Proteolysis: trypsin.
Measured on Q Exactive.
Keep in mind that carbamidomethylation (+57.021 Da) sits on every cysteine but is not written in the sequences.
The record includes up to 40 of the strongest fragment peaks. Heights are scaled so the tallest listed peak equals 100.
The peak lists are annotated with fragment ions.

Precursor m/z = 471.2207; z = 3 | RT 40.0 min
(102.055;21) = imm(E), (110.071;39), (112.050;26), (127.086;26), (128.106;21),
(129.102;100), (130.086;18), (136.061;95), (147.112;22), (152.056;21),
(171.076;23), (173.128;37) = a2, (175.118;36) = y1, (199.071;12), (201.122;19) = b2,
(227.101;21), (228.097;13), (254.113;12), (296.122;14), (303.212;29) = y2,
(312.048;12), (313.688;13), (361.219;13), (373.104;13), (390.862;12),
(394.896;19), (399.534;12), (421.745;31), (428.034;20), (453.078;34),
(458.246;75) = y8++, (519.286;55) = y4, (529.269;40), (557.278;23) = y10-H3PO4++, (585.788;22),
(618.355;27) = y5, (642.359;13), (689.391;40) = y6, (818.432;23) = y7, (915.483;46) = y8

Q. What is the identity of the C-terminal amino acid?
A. Arginine (R)

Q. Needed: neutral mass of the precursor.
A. Using (m/z − 1.00728) × 3, the mass is 1410.640 Da.

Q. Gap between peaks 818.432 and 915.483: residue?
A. The spacing comes out at 97.051. That corresponds to proline (P), residue mass 97.053.

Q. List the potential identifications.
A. VTS(ph)EPEAVSEKR (very strong)

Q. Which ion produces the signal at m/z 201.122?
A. mz=201.122; ion=b2; description=the first 2 residues (VT), charge 1+

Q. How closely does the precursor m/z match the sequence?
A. Theory gives m/z 471.2203; the error is then +0.8 ppm.

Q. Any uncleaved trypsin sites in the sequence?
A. The number of missed sites is 1: after K11.

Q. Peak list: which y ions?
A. y1, y2, y4, y5, y6, y7 and y8.